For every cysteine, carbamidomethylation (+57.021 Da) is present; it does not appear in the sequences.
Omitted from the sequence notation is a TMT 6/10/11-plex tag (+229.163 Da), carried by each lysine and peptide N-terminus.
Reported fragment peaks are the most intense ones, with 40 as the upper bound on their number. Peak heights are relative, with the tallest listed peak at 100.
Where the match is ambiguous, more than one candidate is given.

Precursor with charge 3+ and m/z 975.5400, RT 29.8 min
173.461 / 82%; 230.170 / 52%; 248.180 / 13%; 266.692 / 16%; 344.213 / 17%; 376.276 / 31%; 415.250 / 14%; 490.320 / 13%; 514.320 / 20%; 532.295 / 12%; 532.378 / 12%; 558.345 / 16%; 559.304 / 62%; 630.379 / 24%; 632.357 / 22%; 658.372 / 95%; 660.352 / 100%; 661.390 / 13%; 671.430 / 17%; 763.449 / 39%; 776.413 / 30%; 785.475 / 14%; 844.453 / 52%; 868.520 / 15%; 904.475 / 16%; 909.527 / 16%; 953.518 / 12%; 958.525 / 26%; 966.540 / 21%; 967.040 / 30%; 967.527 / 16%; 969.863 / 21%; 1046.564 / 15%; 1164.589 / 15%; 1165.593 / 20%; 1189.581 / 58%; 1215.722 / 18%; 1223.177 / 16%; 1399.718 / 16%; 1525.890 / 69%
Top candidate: GQVFDQNGNPLPNVIVEVQDRK (confidence 90%)
Matched intensity: 40%
Cleavages seen: 10 of 21
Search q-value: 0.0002
Protein: Carboxypeptidase M (CPM, P14384)
Residues: 317-338
Neutral mass: 2923.598 Da
Residues the ladder does not order: G1-Q2, N7-N9, P10-L11, P12-V14, I15-D20
Explained peaks:
173.461 / 82% "unassigned"; 230.170 / 52% "intact tag"; 248.180 / 13% "unassigned"; 266.692 / 16% "y2 2+"; 344.213 / 17% "unassigned"; 376.276 / 31% "y1"; 415.250 / 14% "b2"; 490.320 / 13% "unassigned"; 514.320 / 20% "b3"; 532.295 / 12% "unassigned"; 532.378 / 12% "y2"; 558.345 / 16% "unassigned"; 559.304 / 62% "unassigned"; 630.379 / 24% "y3-NH3"; 632.357 / 22% "unassigned"; 658.372 / 95% "unassigned"; 660.352 / 100% "unassigned"; 661.390 / 13% "b4"; 671.430 / 17% "unassigned"; 763.449 / 39% "y11 2+"; 776.413 / 30% "b5"; 785.475 / 14% "unassigned"; 844.453 / 52% "unassigned"; 868.520 / 15% "y13 2+"; 904.475 / 16% "b6"; 909.527 / 16% "unassigned"; 953.518 / 12% "unassigned"; 958.525 / 26% "unassigned"; 966.540 / 21% "unassigned"; 967.040 / 30% "unassigned"; 967.527 / 16% "unassigned"; 969.863 / 21% "precursor-NH3 3+"; 1046.564 / 15% "unassigned"; 1164.589 / 15% "unassigned"; 1165.593 / 20% "unassigned"; 1189.581 / 58% "b9"; 1215.722 / 18% "y8"; 1223.177 / 16% "unassigned"; 1399.718 / 16% "b11"; 1525.890 / 69% "y11"
Likely interfering peptide: QSIINPDWNFEK (2+, m/z 975.03): 558.345: b3, 671.430: b4, 785.475: b5, 1164.589: y7

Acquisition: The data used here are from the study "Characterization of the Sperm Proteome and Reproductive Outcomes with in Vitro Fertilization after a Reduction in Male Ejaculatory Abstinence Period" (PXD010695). The sample was prepared from Homo sapiens. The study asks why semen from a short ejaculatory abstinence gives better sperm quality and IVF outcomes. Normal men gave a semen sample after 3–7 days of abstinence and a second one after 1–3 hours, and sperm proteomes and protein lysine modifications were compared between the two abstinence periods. Recorded for this sample: material: sperm from semen; clinical group: normal. Protease used: trypsin. Fragmentation: HCD; instrument: Orbitrap Fusion.